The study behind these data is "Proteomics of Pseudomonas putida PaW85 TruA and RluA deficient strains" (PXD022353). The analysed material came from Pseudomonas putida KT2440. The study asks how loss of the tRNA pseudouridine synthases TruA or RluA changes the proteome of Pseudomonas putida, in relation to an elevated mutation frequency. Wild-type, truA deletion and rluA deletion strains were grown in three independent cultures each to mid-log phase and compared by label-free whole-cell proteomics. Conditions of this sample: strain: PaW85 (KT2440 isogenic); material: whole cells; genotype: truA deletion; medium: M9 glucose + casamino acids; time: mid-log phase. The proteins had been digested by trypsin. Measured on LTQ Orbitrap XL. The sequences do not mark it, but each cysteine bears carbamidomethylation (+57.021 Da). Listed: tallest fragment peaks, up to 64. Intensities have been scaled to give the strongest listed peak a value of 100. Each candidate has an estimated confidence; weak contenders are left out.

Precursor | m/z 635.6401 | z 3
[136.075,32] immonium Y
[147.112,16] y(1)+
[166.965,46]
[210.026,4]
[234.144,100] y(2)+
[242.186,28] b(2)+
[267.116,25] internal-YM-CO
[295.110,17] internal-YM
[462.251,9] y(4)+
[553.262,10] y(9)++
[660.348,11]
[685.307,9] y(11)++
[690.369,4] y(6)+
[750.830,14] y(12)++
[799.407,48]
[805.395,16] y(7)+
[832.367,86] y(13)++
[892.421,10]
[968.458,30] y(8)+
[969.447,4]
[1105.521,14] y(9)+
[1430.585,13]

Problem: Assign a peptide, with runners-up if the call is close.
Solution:
1) LKYMYTHYDLDLDSK: 99%

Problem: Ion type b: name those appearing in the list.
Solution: b2.

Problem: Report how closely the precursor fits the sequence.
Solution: That is an error of -2.2 ppm, since the calculated m/z is 635.6415.

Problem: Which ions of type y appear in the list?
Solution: y1, y2, y4, y6, y7, y8, y9, y11, y12 and y13.

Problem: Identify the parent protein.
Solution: LPS-assembly protein LptD (lptD, A0A140FVZ0), residues 574 to 588.